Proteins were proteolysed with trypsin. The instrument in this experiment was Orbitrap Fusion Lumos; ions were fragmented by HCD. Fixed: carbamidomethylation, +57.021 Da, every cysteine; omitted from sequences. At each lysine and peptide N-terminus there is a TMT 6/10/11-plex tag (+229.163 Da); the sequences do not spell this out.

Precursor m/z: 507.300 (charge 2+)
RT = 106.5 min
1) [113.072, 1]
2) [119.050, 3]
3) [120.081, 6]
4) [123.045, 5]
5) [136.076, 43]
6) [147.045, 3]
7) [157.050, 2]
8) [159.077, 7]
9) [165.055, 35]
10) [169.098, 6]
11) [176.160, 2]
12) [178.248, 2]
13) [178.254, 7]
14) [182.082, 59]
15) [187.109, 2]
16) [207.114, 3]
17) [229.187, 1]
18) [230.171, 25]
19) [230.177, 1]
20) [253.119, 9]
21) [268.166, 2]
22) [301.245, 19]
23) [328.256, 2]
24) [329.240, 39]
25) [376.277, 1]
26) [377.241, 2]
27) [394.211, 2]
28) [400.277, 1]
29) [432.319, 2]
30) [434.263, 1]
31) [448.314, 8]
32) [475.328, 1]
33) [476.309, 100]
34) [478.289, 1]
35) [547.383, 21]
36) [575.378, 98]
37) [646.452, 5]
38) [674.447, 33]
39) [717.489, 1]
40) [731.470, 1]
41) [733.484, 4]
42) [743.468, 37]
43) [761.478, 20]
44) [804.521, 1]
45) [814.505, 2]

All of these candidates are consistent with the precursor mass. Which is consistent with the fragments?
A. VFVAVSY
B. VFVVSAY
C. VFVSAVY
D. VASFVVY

Option B: VFVVSAY. Count of matched b and y ions: 4 for A, 7 for B, 4 for C and 3 for D.

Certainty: 99%
Identified fragments:
182.08	y1+ +Y
253.12	y2+ +A
329.24	b1+ +V
476.31	b2+ +F
575.38	b3+ +V
674.45	b4+ +V
761.48	b5+ +S
743.47	b5-H2O+
814.51	b6-H2O+
301.25	a1+
448.31	a2+
547.38	a3+
646.45	a4+
733.48	a5+
159.08	SA internal
169.10	VS-H2O internal
187.11	VS internal
120.08	imm F
136.08	imm Y
230.17	tag ion